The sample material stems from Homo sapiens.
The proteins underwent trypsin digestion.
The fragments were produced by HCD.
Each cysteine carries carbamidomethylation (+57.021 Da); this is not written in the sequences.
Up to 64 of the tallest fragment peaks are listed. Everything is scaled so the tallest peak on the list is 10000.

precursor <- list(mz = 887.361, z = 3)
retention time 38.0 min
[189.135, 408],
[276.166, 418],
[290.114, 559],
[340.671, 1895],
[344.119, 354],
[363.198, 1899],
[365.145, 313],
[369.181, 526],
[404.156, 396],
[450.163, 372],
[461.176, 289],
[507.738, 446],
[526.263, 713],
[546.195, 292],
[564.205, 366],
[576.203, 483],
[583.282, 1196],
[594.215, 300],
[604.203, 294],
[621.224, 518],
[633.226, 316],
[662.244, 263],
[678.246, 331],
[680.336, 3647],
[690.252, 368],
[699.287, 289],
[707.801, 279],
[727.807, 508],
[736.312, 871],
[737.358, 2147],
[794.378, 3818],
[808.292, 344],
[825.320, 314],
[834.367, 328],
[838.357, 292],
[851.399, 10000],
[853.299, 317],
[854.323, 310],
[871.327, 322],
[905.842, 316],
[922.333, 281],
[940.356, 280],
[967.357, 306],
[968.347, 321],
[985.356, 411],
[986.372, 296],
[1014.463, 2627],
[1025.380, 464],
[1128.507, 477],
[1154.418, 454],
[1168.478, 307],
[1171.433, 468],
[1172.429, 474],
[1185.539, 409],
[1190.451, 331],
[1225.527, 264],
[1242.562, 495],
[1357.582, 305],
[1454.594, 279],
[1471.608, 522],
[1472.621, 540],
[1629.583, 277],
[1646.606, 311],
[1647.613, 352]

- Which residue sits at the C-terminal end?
  R, arginine.

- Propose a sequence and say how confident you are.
  GSYGGGDGGYNGFGGDGGNYGGGPGYSSR[Methyl]
Posterior probability: 99%
Other possibilities: none

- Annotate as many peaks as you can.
  851.399 is y9, 794.378 is y8, 680.336 is y6, 1014.463 is y10, 737.358 is y7, 363.198 is y3, 340.671 is y6^2, 583.282 is y5, 736.312 is y16^2, 526.263 is y4, 290.114 is b3-H2O, 1472.621 is y16 iso1, 369.181 is y7^2, 1471.608 is y16, 576.203 is b7-H2O, 1128.507 is y11, 1172.429 is b13-NH3, 1171.433 is b13-H2O, 507.738 is y10^2, 276.166 is y2, 985.356 is b11, 189.135 is y1, 404.156 is b5-H2O, 690.252 is b9-H2O, 344.119 is int. DGGN, 1647.613 is b19 iso1, 834.367 is y9-NH3, 871.327 is b10, 633.226 is b8-H2O, 365.145 is b4, 1646.606 is b19, 967.357 is b11-H2O, 1357.582 is y14, 594.215 is b7, 838.357 is y18^2, 699.287 is y15-NH3^2, 461.176 is b6-H2O, 707.801 is y15^2, 1454.594 is y16-NH3, 1629.583 is b19-NH3, 1225.527 is y13-NH3

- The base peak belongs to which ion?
  m/z 851.399 corresponds to y9, i.e. the last 9 residues (GGGPGYSSR), charge 1+.

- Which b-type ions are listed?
  b4, b7, b10, b11 and b19.